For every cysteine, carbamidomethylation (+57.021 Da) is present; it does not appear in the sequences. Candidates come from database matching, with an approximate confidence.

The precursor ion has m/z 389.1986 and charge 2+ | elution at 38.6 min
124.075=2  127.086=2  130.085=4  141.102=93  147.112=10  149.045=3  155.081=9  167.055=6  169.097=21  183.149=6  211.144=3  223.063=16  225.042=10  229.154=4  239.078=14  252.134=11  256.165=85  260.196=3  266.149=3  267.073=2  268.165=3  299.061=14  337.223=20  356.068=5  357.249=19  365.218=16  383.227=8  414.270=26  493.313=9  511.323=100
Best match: S(ph)VPGPLK, 0.99
Modifications: phosphorylation on S1
Calculated mass: 776.3834 Da
Matched intensity: 64%
Bonds covered: 5 of 6
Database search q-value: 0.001
Protein match: Serine/threonine-protein kinase 4 (STK4, Q13043)
Location: 414-420
Order taken from the database: S1-V2
Ions assigned: 127.09 int. PG-CO, 130.09 y1-NH3, 147.11 y1, 155.08 int. PG, 169.10 b2-H3PO4, 183.15 int. PL-CO, 211.14 int. PL, 239.08 a2, 252.13 int. PGP, 256.17 y5 2+, 260.20 y2, 266.15 b3-H3PO4, 267.07 b2, 268.17 int. GPL, 357.25 y3, 365.22 int. PGPL, 414.27 y4, 511.32 y5

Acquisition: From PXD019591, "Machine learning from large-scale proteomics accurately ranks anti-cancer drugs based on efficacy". Organism: Homo sapiens. Experimental condition: material: cancer cell line. The enzyme used for digestion was trypsin. Instrument: Q Exactive Plus.